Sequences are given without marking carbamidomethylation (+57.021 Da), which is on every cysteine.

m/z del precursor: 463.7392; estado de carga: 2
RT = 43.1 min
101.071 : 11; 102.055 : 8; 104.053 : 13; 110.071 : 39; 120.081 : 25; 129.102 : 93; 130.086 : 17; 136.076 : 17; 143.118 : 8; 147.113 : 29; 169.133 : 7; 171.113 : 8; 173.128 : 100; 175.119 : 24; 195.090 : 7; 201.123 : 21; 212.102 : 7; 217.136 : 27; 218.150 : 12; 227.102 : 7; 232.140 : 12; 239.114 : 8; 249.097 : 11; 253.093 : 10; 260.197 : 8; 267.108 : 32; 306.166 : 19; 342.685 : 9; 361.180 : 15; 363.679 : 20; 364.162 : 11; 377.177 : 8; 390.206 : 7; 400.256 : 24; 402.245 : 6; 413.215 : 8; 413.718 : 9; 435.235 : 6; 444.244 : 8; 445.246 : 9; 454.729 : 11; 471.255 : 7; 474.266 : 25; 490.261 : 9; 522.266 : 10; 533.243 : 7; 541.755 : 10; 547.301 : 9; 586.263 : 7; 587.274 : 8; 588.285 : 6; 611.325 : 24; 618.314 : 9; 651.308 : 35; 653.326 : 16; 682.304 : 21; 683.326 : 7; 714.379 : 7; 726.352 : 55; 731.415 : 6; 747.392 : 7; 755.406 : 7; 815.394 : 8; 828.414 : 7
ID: TVDHIEGR
Match confidence: 99%
Mass error: +2.3 ppm; Matched intensity: 37%; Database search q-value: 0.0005; Observed mass: 925.464 Da; Peptide ends: one end was not made by the enzyme; Residues the ladder does not order: none
Peak identities: {"175.119": "y1", "232.140": "y2", "361.180": "y3", "474.266": "y4", "611.325": "y5", "306.166": "y5++", "726.352": "y6", "363.679": "y6++", "413.215": "y7++", "201.123": "b2", "173.128": "a2", "454.729": "prec-H2O++", "102.055": "E immonium", "110.071": "H immonium"}

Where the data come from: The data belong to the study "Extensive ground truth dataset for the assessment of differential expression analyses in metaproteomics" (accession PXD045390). Enzyme: trypsin. Data were collected with HCD fragmentation on Orbitrap Exploris 480.